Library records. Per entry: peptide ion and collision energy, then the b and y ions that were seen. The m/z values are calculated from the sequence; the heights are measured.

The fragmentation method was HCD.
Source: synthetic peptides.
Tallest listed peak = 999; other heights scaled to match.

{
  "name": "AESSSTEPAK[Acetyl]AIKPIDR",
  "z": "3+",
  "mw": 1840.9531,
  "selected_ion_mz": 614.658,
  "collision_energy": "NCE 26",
  "mz_values": [175.12, 201.09, 288.12, 375.15, 491.81, 500.28, 575.85, 628.38, 640.37, 690.90, 734.41, 741.46, 777.93, 821.44, 885.97, 1150.69],
  "intensity_values": [30, 270, 70, 10, 10, 60, 360, 30, 120, 270, 360, 20, 300, 999, 10, 50],
  "ann": ["y(1)+", "b(2)+", "b(3)+", "b(4)+", "y(8)++", "y(4)+", "y(10)++", "y(5)+", "y(11)++", "y(12)++", "y(13)++", "y(6)+", "y(14)++", "y(15)++", "y(16)++", "y(10)+"]
}

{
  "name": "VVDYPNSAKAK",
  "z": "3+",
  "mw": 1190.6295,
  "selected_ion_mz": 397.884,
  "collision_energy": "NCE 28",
  "mz_values": [147.11, 199.14, 218.15, 309.68, 314.17, 346.24, 358.21, 417.28, 439.74, 497.25, 504.31, 546.79, 618.36, 715.41, 878.47, 993.50],
  "intensity_values": [40, 150, 50, 10, 60, 50, 999, 50, 230, 80, 170, 50, 230, 859, 50, 40],
  "ann": ["y(1)+", "b(2)+", "y(2)+", "y(6)++", "b(3)+", "y(3)+", "y(7)++", "y(4)+", "y(8)++", "y(9)++", "y(5)+", "y(10)++", "y(6)+", "y(7)+", "y(8)+", "y(9)+"]
}

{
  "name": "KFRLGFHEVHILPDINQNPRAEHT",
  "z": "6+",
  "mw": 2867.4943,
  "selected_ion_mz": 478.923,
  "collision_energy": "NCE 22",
  "mz_values": [120.07, 257.12, 355.68, 393.87, 412.70, 417.90, 443.76, 455.59, 464.56, 476.73, 493.29, 508.28, 533.75, 557.81, 563.98, 590.30, 601.67, 626.34, 639.69, 647.81, 682.88, 696.34, 710.36, 739.42, 824.40, 845.46, 1114.62],
  "intensity_values": [20, 30, 100, 20, 90, 240, 20, 280, 210, 280, 360, 20, 659, 40, 999, 80, 20, 470, 20, 40, 240, 180, 40, 320, 30, 130, 10],
  "ann": ["y(1)+", "y(2)+", "y(6)++", "y(10)+++", "y(7)++", "b(10)+++", "b(7)++", "b(11)+++", "y(12)+++", "y(8)++", "b(12)+++", "b(8)++", "y(9)++", "b(9)++", "b(14)+++", "y(10)++", "b(15)+++", "b(10)++", "b(16)+++", "y(11)++", "b(11)++", "y(12)++", "y(6)+", "b(12)++", "y(7)+", "b(14)++", "b(9)+"]
}

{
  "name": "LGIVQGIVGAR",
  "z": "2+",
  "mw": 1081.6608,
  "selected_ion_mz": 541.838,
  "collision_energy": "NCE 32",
  "mz_values": [171.11, 175.12, 246.16, 284.20, 303.18, 350.71, 383.27, 400.24, 402.25, 511.32, 515.33, 568.35, 572.35, 700.41, 799.48, 912.56, 969.58],
  "intensity_values": [100, 50, 20, 430, 140, 40, 70, 40, 160, 20, 80, 20, 869, 999, 629, 40, 140],
  "ann": ["b(2)+", "y(1)+", "y(2)+", "b(3)+", "y(3)+", "y(7)++", "b(4)+", "y(8)++", "y(4)+", "b(5)+", "y(5)+", "b(6)+", "y(6)+", "y(7)+", "y(8)+", "y(9)+", "y(10)+"]
}

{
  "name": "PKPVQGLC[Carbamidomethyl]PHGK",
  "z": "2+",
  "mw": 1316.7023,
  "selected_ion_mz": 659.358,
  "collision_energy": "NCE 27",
  "mz_values": [147.11, 204.13, 226.15, 341.19, 422.28, 438.25, 448.72, 498.26, 546.78, 550.33, 557.79, 586.31, 598.28, 610.83, 711.36, 720.44, 768.38, 896.44, 995.51, 1092.56, 1114.58, 1220.66],
  "intensity_values": [30, 30, 500, 20, 20, 90, 40, 20, 999, 30, 30, 20, 50, 150, 20, 30, 130, 120, 20, 949, 20, 10],
  "ann": ["y(1)+", "y(2)+", "b(2)+", "y(3)+", "b(4)+", "y(4)+", "y(8)++", "y(9)++", "y(10)++", "b(5)+", "b(10)++", "b(11)++", "y(5)+", "y(11)++", "y(6)+", "b(7)+", "y(7)+", "y(8)+", "y(9)+", "y(10)+", "b(10)+", "y(11)+"]
}

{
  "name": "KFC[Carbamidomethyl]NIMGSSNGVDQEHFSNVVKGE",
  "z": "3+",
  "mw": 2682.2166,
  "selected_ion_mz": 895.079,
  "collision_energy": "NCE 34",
  "mz_values": [148.06, 205.08, 276.17, 333.18, 432.25, 436.20, 508.76, 550.24, 598.76, 663.33, 732.39, 794.37, 851.39, 879.46, 902.89, 938.42, 945.43, 976.42, 1010.96, 1016.52, 1019.94, 1025.45, 1076.96, 1126.50, 1145.56, 1176.03, 1196.52, 1388.64],
  "intensity_values": [89, 67, 89, 999, 155, 89, 44, 44, 111, 244, 89, 178, 67, 67, 111, 67, 22, 67, 67, 67, 67, 44, 200, 89, 22, 44, 67, 22],
  "ann": ["y(1)+", "y(2)+", "b(2)+", "y(3)+", "y(4)+", "b(3)+", "y(9)++", "b(4)+", "b(11)++", "b(5)+", "y(7)+", "b(6)+", "b(7)+", "y(8)+", "b(16)++", "b(8)+", "y(18)++", "b(17)++", "y(19)++", "y(9)+", "b(18)++", "b(9)+", "b(19)++", "b(20)++", "y(10)+", "b(21)++", "b(11)+", "y(12)+"]
}

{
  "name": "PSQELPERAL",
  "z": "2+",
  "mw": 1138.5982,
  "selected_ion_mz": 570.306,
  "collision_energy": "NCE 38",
  "mz_values": [132.10, 185.09, 293.17, 313.15, 359.24, 442.19, 488.28, 555.28, 585.34, 698.42, 827.46, 955.52, 1008.51, 1042.55],
  "intensity_values": [20, 130, 70, 90, 130, 160, 40, 20, 999, 470, 400, 270, 10, 719],
  "ann": ["y(1)+", "b(2)+", "y(5)++", "b(3)+", "y(3)+", "b(4)+", "y(4)+", "b(5)+", "y(5)+", "y(6)+", "y(7)+", "y(8)+", "b(9)+", "y(9)+"]
}

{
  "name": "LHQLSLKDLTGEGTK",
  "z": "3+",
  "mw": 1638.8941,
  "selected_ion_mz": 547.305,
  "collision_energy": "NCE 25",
  "mz_values": [251.15, 305.18, 468.27, 474.75, 491.25, 592.29, 631.35, 692.41, 695.38, 763.91, 820.40],
  "intensity_values": [500, 100, 200, 100, 100, 200, 200, 200, 999, 100, 400],
  "ann": ["b(2)+", "y(3)+", "b(8)++", "y(9)++", "y(5)+", "y(6)+", "y(12)++", "b(6)+", "y(13)++", "y(14)++", "y(8)+"]
}